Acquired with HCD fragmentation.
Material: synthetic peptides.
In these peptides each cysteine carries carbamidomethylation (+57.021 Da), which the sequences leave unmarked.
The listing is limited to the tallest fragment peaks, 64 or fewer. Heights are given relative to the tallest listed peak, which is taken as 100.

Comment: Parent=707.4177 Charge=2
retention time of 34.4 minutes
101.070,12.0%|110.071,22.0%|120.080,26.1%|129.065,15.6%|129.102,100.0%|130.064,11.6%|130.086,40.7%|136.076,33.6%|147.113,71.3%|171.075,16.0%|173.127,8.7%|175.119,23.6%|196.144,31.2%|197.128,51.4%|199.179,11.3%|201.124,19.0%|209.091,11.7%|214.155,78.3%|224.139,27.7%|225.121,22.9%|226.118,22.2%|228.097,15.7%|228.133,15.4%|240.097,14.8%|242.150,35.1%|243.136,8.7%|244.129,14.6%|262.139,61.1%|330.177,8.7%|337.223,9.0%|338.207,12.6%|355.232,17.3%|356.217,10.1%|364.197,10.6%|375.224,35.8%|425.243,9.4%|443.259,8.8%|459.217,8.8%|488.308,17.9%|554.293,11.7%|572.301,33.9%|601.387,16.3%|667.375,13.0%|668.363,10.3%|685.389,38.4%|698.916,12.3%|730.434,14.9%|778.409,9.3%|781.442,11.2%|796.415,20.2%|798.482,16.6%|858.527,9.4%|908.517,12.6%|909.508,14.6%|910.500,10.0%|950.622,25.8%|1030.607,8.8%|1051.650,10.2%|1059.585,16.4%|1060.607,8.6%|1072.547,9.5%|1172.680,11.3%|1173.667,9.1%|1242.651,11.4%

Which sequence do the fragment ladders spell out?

The precursor at m/z 707.4177, charge 2+, has a neutral mass of 1412.821 Da.

From a start of water plus a proton (19.018), the y ions read from the C-terminal end:
y1 147.113: +128.095 = K
y2 262.139: +115.026 = D
y3 375.224: +113.085 = L/I
y4 488.308: +113.084 = L/I
y5 601.387: +113.079 = L/I
y6 730.434: +129.047 = E
y7 858.527: +128.093 = K
y9 1059.585: +201.058 = a mass that would fit N + S
y10 1172.680: +113.095 = L/I
What remains between the final y ion and the whole peptide (MH+)? 241.15 = a mass that would fit L/I + Q

b ions: N-terminus first, starting mass one proton (1.007):
b2 242.150: +241.143 = a mass that would fit L/I + Q
b3 355.232: +113.082 = L/I

Putting the steps together: (241.143 Da)L(201.058 Da)KELLLDK. This is not a full sequence. Mass does not tell L from I, so L stands for either.

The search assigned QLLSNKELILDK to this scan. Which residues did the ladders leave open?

QL accounts for the 241.143 gap (calc. 241.143).
SN accounts for the 201.058 gap (calc. 201.075).
Peptide mass: 1412.824 Da (calculated).

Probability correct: 0.99
Peak annotations: 101.070 -> a(1), 129.102 -> y(1)-H2O, 130.086 -> y(1)-NH3, 147.113 -> y(1), 173.127 -> int LS-CO, 201.124 -> int LS, 214.155 -> a(2), 224.139 -> b(2)-H2O, 225.121 -> b(2)-NH3, 242.150 -> b(2), 244.129 -> y(2)-H2O, 262.139 -> y(2), 330.177 -> int SNK, 337.223 -> b(3)-H2O, 338.207 -> b(3)-NH3, 355.232 -> b(3), 356.217 -> int ELI, 375.224 -> y(3), 425.243 -> b(4)-NH3, 443.259 -> int LSNK, 459.217 -> int SNKE, 488.308 -> y(4), 601.387 -> y(5), 667.375 -> b(6)-NH3, 698.916 -> p-NH3++, 730.434 -> y(6), 796.415 -> b(7)-NH3, 858.527 -> y(7), 908.517 -> b(8)-H2O, 909.508 -> b(8)-NH3, 1059.585 -> y(9), 1172.680 -> y(10)